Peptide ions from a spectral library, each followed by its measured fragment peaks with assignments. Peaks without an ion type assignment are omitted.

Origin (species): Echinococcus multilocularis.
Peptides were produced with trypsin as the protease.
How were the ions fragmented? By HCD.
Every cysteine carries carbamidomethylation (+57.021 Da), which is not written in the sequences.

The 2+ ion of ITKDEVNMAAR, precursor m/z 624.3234
158.093	55	y1-NH3
175.119	238	y1
187.144	224	a2
212.139	87	TK-H2O internal
215.139	124	b2
230.150	281	TK internal
244.130	58	KD internal
246.157	60	y2
317.193	70	y3
345.177	54	TKD internal
448.229	64	y4
458.262	65	b4
508.748	94	y9-NH3^2
517.258	417	y9^2
562.276	270	y5
567.782	231	y10^2
661.347	323	y6
790.388	428	y7
905.415	999	y8
1033.510	273	y9
1134.561	81	y10
Reliability: very high, 99%